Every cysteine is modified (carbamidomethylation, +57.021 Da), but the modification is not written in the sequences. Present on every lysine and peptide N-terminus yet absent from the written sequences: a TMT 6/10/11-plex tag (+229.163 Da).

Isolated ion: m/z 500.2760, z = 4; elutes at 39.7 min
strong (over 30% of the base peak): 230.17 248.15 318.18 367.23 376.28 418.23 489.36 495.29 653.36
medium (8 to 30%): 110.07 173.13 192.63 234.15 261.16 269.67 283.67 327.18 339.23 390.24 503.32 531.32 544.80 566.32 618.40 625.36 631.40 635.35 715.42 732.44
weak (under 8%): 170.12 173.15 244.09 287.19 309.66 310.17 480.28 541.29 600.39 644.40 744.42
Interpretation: GMIIEHEGDRPASK, 0.99
Mods: only the fixed ones; Theoretical neutral mass: 1997.0770 Da; Residues the ladder does not order: E5-H6, G8-R10, P11-S13
Fragment annotation: 376.28 is y1, 631.40 is y4, 480.28 is y7++, 544.80 is y8++, 287.19 is b1, 418.23 is b2, 531.32 is b3, 644.40 is b4, 390.24 is a2, 503.32 is a3, 110.07 is imm H, 230.17 is tag ion
Probable co-eluting peptide: HQASINELK (3+), giving 489.36 is y2, 495.29 is b2, 566.32 is b3, 618.40 is y3, 653.36 is b4, 732.44 is y4

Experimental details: Species: Mus musculus. Sample conditions: strain: C57BL/6J background; material: hippocampus; time: postnatal day 20; extract: total proteome (phospho-enrichment flow-through), high-pH reversed-phase fraction; tmt mix: 5 control and 5 Ndr1/2 double knockout hippocampi; fraction: high-pH fraction 4. Protease: trypsin. The peptide ions were fragmented by HCD; the mass spectrometer was Orbitrap Eclipse.